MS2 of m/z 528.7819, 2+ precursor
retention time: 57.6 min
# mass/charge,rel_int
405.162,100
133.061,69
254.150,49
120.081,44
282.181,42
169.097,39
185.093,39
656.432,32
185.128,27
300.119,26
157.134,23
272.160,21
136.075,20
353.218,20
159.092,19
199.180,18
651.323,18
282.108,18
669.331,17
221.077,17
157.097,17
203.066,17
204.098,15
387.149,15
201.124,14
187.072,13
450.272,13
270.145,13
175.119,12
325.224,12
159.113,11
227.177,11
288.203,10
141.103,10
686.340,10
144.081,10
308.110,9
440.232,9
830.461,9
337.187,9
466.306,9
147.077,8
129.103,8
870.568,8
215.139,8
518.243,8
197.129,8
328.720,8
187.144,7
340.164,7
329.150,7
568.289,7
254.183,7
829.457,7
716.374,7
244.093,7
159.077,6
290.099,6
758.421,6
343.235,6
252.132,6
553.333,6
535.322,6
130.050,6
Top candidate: LASVPALPSDS (confident)
Theoretical neutral mass: 1055.5499 Da; Share of listed intensity explained: 39%; Organism: Homo sapiens; Precursor neutral mass: 1055.549 Da
Peak identities:
y2: 221.08
y3: 308.11
y4: 405.16
y5: 518.24
y7: 686.34
b2: 185.13
b3: 272.16
y2-H2O: 203.07
y3-H2O: 290.10
y4-H2O: 387.15
b3-H2O: 254.15
b4-H2O: 353.22
b5-H2O: 450.27
a2: 157.13
PSD-H2O internal: 282.11
PAL internal: 282.18
PSD internal: 300.12

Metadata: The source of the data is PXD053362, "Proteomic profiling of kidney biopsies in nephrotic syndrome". The material is from Homo sapiens. Recorded for this sample: material: laser-microdissected kidney biopsy tissue (FFPE); clinical group: idiopathic nephrotic syndrome. The digest was prepared with trypsin. Instrument used: Orbitrap Exploris 480. Fragmentation used: HCD.